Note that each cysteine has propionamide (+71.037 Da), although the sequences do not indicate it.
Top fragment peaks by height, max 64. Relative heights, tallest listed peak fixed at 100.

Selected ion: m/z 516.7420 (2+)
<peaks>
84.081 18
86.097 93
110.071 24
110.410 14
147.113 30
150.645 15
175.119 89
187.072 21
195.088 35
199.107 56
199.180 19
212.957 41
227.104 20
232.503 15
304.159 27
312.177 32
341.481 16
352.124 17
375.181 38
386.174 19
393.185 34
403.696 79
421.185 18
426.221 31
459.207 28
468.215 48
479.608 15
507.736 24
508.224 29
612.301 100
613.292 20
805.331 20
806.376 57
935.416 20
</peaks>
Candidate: PEGHWNHR [confident]
Modified residues: none | Monoisotopic mass: 1031.4686 Da | Matched intensity: 67% | Cleavages seen: 7 of 7 | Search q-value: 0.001 | Observed mass: 1031.469 Da | Cleavage: one end was not made by the enzyme
What each peak is: immonium H 110.071 | y1 175.119 | internal-EG 187.072 | internal-GH 195.088 | a2 199.107 | b2 227.104 | y2 312.177 | y5 2+ 375.181 | a4 393.185 | y6 2+ 403.696 | b4 421.185 | y3 426.221 | y7-H2O 2+ 459.207 | y7 2+ 468.215 | precursor-H2O 2+ 507.736 | precursor-NH3 2+ 508.224 | y4 612.301 | y6 806.376 | y7 935.416

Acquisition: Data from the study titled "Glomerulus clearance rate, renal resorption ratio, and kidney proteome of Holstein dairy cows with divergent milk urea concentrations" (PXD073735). The sample under study is from Bos taurus. Experimental condition: strain: German Holstein; material: kidney cortex and medulla; medium: total mixed ration, 15% crude protein. Proteins were subjected to digestion with trypsin. Data were collected on Q Exactive HF.